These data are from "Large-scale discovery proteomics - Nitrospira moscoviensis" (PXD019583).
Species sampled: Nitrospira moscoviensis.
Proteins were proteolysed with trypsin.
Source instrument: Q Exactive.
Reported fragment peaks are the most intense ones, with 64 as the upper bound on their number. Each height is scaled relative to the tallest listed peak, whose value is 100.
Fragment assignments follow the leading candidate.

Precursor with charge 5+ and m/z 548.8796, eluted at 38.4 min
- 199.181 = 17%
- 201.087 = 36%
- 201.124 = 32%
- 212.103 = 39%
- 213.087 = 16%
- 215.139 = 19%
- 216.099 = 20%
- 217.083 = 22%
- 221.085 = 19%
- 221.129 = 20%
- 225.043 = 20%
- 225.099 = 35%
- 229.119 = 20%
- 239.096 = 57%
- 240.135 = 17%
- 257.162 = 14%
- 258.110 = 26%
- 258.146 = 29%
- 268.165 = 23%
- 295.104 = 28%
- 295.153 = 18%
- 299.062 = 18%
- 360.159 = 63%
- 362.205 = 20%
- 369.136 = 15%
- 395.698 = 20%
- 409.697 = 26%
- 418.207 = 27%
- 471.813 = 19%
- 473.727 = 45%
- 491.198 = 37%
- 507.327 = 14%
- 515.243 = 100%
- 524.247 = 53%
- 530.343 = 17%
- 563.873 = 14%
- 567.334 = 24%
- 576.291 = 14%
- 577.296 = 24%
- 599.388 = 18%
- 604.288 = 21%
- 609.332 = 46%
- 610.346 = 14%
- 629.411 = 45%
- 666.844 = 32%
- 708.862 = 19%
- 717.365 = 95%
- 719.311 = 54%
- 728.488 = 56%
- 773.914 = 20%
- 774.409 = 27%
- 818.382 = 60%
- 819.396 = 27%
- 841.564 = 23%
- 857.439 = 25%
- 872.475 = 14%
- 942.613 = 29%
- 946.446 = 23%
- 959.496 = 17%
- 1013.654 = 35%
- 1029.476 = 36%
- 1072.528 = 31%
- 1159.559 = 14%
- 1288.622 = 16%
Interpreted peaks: {"362.205": "y3+", "577.296": "y5+", "609.332": "y10++", "666.844": "y11++", "717.365": "y12++", "773.914": "y13++", "225.099": "b2+", "491.198": "b4+", "604.288": "b5+", "719.311": "b6+", "360.159": "b6++", "818.382": "b7+", "409.697": "b7++", "946.446": "b8+", "473.727": "b8++", "524.247": "b9++", "257.162": "y2-H2O+", "258.146": "y2-NH3+", "708.862": "y12-NH3++", "1029.476": "b9-H2O+", "515.243": "b9-H2O++", "1288.622": "b22-H2O++", "576.291": "a5+", "201.124": "ID-CO internal", "215.139": "IT internal", "216.099": "TN internal", "217.083": "TD internal", "229.119": "ID internal", "774.409": "y13++ isotope"}
Possible identities: {"SHEHIDVQTFITDLERELTNSQK": "very high"}
Modifications: none; Chemical formula: C117H186N34O42; Calculated mass: 2739.3464 Da; Explained intensity: 55%; Bond coverage: 13 of 22; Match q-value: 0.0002; Protein: Penicillin-binding protein activator LpoB (NITMOv2_3177, A0A0K2GF46); Residues: 87-109; Organism: Nitrospira moscoviensis